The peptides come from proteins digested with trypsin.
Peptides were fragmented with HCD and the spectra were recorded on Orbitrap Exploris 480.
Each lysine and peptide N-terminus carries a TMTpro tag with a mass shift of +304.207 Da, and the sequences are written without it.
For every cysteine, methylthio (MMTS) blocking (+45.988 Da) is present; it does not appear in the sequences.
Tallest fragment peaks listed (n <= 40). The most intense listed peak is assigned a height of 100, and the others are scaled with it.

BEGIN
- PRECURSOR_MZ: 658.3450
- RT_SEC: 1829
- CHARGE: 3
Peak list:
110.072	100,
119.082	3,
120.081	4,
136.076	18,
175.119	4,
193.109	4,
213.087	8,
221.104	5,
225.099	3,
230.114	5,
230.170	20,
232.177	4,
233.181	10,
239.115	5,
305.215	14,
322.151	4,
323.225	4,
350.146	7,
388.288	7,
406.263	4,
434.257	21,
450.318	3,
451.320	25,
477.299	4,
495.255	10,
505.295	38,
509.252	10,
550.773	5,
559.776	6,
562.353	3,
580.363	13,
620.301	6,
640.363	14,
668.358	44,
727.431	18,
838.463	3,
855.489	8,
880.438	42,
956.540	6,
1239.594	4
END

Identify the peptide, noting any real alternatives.
EAYPDHTQFEK (almost certain, 99%)

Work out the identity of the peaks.
110.072 immonium H
120.081 immonium F
136.076 immonium Y
213.087 internal-PD
221.104 internal-HT-H2O
230.114 internal-TQ
239.115 internal-HT
305.215 intact tag
350.146 internal-PDH
406.263 a1
434.257 b1
451.320 y1
477.299 a2
505.295 b2
509.252 b6++
550.773 b7-H2O++
559.776 b7++
562.353 y2-H2O
580.363 y2
640.363 a3
668.358 b3
727.431 y3
838.463 y4-NH3
855.489 y4
880.438 b5
956.540 y5